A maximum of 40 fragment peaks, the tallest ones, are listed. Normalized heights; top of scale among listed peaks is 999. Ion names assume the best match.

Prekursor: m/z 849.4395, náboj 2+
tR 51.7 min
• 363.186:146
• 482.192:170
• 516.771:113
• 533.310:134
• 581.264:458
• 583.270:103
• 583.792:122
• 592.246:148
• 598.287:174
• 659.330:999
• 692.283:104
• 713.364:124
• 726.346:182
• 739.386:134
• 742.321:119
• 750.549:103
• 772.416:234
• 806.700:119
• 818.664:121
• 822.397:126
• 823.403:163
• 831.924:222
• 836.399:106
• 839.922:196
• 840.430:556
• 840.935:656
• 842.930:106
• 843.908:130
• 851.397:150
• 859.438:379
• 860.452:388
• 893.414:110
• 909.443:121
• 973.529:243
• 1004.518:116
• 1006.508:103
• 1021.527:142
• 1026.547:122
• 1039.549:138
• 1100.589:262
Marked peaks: 363.186 y3 | 659.330 y6 | 772.416 y7 | 859.438 y8 | 1100.589 y10 | 598.287 b5 | 726.346 b6 | 1039.549 b9 | 482.192 b4-NH3 | 581.264 b5-NH3 | 822.397 b7-NH3 | 909.443 b8-NH3 | 1021.527 b9-H2O | 840.430 parent-H2O^2+ | 840.935 parent-NH3^2+
Leading candidate: QQQNVQLSLPQATDK
Certainty: 90%
PTMs: none
Chemical formula: C71H120N22O26
Cleavages seen: 6 of 14
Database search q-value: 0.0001
Termini: one end was not made by the enzyme

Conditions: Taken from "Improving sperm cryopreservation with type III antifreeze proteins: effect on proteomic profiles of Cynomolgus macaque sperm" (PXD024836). Conditions of this sample: organism: Macaca fascicularis; material: sperm. enzyme=trypsin. These spectra were measured on timsTOF Pro.